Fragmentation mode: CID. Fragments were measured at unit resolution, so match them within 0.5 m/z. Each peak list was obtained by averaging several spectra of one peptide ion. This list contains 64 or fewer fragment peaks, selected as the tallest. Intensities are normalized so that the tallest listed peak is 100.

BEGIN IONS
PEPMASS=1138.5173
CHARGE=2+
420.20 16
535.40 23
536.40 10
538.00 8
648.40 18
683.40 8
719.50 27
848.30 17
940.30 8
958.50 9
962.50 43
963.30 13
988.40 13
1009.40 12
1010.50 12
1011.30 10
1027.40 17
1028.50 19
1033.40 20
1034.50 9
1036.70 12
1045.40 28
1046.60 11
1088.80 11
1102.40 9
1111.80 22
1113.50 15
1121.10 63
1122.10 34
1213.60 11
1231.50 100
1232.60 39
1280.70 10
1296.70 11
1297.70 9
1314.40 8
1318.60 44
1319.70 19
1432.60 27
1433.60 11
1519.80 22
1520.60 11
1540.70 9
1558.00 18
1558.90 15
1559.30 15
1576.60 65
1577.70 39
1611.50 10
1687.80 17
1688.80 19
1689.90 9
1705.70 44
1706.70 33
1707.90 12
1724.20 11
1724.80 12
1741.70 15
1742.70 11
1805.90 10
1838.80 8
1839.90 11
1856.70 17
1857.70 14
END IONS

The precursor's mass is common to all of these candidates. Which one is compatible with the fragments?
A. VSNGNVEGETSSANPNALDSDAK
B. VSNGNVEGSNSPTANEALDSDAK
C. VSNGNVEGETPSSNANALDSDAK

Choice B (VSNGNVEGSNSPTANEALDSDAK).

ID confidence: 99%
Interpreted peaks: 1231.50 is y(12), 1576.60 is y(16), 1318.60 is y(13), 1705.70 is y(17), 962.50 is y(9), 1232.60 is y(12) M+1, 1577.70 is y(16) M+1, 1706.70 is y(17) M+1, 1045.40 is b(11), 719.50 is y(7), 1432.60 is y(14), 535.40 is y(5), 1519.80 is y(15), 1033.40 is y(10), 1028.50 is b(11)-NH3, 1319.70 is y(13) M+1, 648.40 is y(6), 1856.70 is b(19), 848.30 is y(8), 1027.40 is b(11)-H2O, 420.20 is y(4), 1741.70 is b(18), 1857.70 is b(19) M+1, 988.40 is y(20)²⁺, 1724.80 is b(18)-NH3, 1839.90 is b(19)-NH3, 1046.60 is b(11) M+1, 1742.70 is b(18) M+1, 1433.60 is y(14) M+1, 1213.60 is y(12)-H2O, 536.40 is y(5) M+1, 1611.50 is b(17)-NH3, 1540.70 is b(16)-NH3, 958.50 is b(10), 1034.50 is y(10) M+1, 683.40 is b(7)-NH3, 940.30 is b(10)-H2O, 1838.80 is b(19)-H2O, 1314.40 is b(14)